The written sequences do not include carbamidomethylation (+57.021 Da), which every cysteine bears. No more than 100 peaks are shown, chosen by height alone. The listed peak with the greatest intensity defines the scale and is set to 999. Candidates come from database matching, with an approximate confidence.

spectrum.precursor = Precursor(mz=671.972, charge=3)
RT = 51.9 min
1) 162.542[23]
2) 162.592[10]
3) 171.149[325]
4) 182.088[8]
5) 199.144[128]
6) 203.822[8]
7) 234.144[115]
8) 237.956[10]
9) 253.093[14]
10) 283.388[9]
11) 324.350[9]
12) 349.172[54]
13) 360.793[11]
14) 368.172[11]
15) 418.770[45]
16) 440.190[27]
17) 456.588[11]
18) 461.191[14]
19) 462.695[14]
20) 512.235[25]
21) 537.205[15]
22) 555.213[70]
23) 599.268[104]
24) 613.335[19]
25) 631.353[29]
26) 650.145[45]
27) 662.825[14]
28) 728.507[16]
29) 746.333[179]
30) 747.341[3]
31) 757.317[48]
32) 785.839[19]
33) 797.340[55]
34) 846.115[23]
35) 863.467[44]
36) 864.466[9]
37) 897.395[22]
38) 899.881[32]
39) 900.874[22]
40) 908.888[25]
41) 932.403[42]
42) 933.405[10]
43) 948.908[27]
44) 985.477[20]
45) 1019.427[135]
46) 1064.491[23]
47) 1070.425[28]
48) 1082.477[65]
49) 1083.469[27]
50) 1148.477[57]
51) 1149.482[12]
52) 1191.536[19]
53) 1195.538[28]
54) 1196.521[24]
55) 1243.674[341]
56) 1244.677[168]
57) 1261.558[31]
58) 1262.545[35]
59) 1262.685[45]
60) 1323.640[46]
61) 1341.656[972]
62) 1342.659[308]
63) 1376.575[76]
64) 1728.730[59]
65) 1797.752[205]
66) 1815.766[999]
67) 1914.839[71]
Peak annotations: 234.144 is y2; 349.172 is y3; 512.235 is y4; 599.268 is y5; 746.333 is y6; 932.403 is y8; 1019.427 is y9; 1148.477 is y10; 1261.558 is y11; 1376.575 is y12; 757.317 is y13^2; 785.839 is y14^2; 1728.730 is y16; 1815.766 is y17; 1914.839 is y18; 199.144 is b2; 1797.752 is y17-H2O; 899.881 is y17-NH3^2; 948.908 is y18-H2O^2; 368.172 is b8-H2O^2; 1064.491 is b11-H2O; 171.149 is a2; 253.093 is int. HD; 747.341 is y6+i; 933.405 is y8+i; 1149.482 is y10+i
Proposed peptides:
- VVSTGGHDLESGEFSYDSK (0.99)
Theoretical neutral mass: 2012.8963 Da
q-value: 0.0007
Stretches of unproven order: T4-G5, G12-E13, S18-K19

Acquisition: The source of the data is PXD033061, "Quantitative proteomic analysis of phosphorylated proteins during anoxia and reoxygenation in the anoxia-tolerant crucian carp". Species: Carassius carassius. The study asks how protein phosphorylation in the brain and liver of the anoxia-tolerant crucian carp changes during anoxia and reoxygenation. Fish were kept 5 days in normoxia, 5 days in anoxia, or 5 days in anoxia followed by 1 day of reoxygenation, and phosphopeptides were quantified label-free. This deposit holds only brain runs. Sample details: material: brain; extract: phosphopeptides (TiO2 enrichment). Proteolysis was carried out with trypsin. The instrument used was Q Exactive.